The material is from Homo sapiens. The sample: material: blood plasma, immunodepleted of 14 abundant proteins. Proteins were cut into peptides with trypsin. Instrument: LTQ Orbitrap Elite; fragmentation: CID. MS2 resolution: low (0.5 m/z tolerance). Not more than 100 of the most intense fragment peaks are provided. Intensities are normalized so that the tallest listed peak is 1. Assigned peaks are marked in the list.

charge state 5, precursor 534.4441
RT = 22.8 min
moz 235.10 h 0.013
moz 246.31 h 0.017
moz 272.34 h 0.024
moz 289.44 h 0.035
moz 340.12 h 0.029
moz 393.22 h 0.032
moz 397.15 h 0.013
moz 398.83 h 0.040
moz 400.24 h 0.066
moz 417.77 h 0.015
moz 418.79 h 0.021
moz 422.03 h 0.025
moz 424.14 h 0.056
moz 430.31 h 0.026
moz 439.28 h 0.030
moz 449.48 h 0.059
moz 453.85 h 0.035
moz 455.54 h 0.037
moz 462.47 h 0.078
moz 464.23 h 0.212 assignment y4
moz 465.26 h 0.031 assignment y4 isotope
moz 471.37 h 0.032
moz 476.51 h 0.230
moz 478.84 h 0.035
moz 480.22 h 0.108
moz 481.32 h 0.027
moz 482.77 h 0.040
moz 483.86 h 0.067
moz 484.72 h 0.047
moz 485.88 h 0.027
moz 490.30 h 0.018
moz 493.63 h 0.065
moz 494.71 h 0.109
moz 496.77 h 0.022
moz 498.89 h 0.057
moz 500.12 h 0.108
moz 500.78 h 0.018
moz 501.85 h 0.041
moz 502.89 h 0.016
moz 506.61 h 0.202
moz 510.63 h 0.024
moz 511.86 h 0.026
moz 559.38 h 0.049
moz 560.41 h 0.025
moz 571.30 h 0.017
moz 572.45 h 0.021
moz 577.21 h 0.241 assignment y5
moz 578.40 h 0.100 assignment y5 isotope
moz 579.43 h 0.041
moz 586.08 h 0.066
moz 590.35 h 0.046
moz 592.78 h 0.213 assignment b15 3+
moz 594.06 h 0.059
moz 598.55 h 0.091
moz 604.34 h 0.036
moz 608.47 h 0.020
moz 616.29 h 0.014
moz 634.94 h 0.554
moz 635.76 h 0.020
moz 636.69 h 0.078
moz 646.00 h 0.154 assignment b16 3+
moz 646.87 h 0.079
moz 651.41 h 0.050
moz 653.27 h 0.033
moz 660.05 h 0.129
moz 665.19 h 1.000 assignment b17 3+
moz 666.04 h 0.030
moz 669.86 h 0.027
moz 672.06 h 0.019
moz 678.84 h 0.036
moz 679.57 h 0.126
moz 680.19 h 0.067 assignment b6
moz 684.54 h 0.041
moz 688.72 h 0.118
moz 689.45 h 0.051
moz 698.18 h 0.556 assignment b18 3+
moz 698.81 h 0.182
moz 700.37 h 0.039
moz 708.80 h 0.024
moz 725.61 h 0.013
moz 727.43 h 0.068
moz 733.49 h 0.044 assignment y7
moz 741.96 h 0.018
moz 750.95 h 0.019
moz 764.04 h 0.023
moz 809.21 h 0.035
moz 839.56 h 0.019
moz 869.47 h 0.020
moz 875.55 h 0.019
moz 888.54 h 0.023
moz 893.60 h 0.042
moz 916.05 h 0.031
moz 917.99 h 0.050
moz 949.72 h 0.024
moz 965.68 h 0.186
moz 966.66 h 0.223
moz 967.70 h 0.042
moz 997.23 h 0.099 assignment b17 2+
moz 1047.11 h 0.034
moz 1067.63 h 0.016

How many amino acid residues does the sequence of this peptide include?
A total of 23 residues.

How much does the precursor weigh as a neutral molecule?
It is 2667.184 Da, since (m/z − 1.00728) × 5 gives that value.

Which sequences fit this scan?
LGEDHKQC(cam)VPHDQC(cam)AC(cam)GVLTSEK
How sure: high, 99%